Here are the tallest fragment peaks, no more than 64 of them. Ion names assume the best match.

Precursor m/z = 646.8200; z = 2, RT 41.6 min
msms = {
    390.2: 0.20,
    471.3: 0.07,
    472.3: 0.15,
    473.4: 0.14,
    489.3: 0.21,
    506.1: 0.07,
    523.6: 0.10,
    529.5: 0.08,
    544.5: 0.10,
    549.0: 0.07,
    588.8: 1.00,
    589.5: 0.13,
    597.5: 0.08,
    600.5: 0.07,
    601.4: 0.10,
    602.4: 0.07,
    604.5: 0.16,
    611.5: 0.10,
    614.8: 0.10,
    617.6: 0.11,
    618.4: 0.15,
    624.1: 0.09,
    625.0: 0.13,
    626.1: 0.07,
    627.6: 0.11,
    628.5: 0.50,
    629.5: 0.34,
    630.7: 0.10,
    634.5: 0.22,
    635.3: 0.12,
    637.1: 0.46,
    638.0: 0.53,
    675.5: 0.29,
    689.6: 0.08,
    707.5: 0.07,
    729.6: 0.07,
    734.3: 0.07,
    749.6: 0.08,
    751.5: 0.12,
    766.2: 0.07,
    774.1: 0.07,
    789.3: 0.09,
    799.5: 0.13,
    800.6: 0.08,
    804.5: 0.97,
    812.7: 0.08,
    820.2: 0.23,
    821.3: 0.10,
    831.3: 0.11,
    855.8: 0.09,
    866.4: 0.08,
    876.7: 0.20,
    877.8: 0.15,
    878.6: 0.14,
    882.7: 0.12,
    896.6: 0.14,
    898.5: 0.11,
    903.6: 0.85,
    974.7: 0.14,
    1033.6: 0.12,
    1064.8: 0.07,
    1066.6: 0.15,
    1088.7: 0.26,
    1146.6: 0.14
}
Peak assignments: 804.5 y7, 903.6 y8, 638.0 precursor-H2O++, 675.5 y6, 1088.7 y10, 489.3 b5, 390.2 b4, 604.5 y5, 472.3 b5-NH3, 618.4 b6, 473.4 y4, 974.7 y9, 1146.6 b11, 1033.6 b10, 471.3 b5-H2O
Assignment: GM[Oxidation]NAVEAMNVLK (99%)
Modified residues: oxidation on M2 | Molecular formula: C53H93N15O18S2 | Calculated mass: 1291.6264 Da | Error: -0.8 ppm | Backbone bonds with an ion: 9 of 11 | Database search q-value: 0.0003 | Observed mass: 1291.625 Da

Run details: Protein cleavage by trypsin. These are CID spectra acquired on LTQ Orbitrap Velos. Fragment tolerance: 0.5 m/z.